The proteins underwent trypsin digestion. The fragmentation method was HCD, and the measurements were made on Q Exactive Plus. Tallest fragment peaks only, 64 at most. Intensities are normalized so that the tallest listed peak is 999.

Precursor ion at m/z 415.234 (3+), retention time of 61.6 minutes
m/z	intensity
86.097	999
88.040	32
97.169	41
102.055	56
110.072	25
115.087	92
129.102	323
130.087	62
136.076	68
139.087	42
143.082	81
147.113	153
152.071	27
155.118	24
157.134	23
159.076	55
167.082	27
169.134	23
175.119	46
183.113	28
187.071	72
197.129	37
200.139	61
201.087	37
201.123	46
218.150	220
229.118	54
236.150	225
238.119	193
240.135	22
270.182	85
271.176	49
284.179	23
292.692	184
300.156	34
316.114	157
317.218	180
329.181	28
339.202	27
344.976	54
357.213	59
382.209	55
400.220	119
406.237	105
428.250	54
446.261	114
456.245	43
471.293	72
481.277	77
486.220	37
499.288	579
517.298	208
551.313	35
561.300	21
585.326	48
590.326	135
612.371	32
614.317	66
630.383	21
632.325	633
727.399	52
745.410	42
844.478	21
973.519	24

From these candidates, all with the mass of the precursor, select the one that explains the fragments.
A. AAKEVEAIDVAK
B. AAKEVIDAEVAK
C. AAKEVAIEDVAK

AAKEVIDAEVAK, labeled B. The counts of b and y ions that match are 11 for A, 16 for B and 11 for C.

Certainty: confident
Annotated peaks:
147.113 y(1)
218.150 y(2)
317.218 y(3)
446.261 y(4)
517.298 y(5)
632.325 y(6)
745.410 y(7)
844.478 y(8)
973.519 y(9)
551.313 y(10)++
143.082 b(2)
271.176 b(3)
400.220 b(4)
499.288 b(5)
612.371 b(6)
727.399 b(7)
129.102 y(1)-H2O
130.087 y(1)-NH3
200.139 y(2)-H2O
201.123 y(2)-NH3
428.250 y(4)-H2O
614.317 y(6)-H2O
382.209 b(4)-H2O
481.277 b(5)-H2O
115.087 a(2)
471.293 a(5)
159.076 internal DA-CO
187.071 internal DA
201.087 internal AE
229.118 internal EV
300.156 internal IDA
316.114 internal DAE
329.181 internal AKE
339.202 internal KEV-H2O
357.213 internal KEV
86.097 imm. L/I
88.040 imm. D
102.055 imm. E